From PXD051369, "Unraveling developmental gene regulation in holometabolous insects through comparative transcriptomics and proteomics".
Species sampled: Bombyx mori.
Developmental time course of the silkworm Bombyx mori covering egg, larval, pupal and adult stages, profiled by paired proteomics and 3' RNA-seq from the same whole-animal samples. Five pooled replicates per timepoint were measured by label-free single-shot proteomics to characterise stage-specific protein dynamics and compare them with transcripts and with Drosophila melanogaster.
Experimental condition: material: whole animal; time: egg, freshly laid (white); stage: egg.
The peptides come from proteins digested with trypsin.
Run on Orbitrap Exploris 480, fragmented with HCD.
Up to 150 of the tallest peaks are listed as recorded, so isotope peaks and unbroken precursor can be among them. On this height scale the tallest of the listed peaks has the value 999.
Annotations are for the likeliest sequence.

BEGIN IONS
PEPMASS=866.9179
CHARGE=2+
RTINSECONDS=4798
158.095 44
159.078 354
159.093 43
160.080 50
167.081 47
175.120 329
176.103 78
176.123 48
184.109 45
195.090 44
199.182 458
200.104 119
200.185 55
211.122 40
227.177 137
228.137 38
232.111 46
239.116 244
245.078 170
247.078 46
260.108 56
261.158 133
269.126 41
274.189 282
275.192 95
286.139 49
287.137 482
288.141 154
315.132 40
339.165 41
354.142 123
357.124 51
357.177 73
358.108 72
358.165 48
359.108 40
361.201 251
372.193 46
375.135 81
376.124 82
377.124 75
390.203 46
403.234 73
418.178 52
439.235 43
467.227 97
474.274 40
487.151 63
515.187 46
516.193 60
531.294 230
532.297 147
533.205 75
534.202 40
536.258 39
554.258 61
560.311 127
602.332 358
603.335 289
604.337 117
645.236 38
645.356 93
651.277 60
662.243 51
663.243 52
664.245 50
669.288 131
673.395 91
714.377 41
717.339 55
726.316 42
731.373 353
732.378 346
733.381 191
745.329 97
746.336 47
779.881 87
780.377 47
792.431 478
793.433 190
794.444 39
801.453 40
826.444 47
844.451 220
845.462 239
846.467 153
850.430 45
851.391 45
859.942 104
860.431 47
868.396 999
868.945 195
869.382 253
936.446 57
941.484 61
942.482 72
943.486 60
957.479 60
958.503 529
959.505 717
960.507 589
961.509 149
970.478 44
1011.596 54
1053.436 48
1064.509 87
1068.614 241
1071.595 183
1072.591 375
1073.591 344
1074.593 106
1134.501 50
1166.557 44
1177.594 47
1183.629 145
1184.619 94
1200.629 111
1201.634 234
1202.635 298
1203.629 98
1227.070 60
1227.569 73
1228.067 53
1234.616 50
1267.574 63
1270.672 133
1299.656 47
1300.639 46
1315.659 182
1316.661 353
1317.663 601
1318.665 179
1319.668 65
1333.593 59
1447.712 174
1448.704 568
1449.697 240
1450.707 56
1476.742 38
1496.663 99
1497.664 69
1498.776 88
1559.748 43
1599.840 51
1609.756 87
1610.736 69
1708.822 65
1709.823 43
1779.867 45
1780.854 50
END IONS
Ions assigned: 175.120 y1 +R, 274.189 y2 +V, 403.234 y3 +E, 474.274 y4 +A, 531.294 y5 +G, 602.332 y6 +A, 731.373 y7 +E, 844.451 y8 +L, 958.503 y9 +N, 1071.595 y10 +I, 1200.629 y11 +E, 1315.659 y12 +D, 159.078 b2 +SA, 287.137 b3 +Q, 418.178 b4 +M, 533.205 b5 +D, 662.243 b6 +E, 158.095 y1-NH3, 826.444 y8-H2O, 941.484 y9-NH3, 269.126 b3-H2O, 200.104 internal AGA, 357.177 internal EIN, 358.165 internal DEI, 375.135 internal QMD, 160.080 b2 13C, 176.123 y1 13C, 275.192 y2 13C, 288.141 b3 13C, 532.297 y5 13C, 603.335 y6 13C, 604.337 y6 13C2, 942.482 y9-NH3 13C, 943.486 y9-NH3 13C2
Match: SAQMDEINLEAGAEVR (99%)
Theoretical neutral mass: 1731.8098 Da; Mass error: +6.6 ppm; Share of listed intensity explained: 27%; Cleavages seen: 14 of 15; From protein: Egg protein 80 (E5EVW0); Neutral mass: 1731.821 Da; Order taken from the database: S1-A2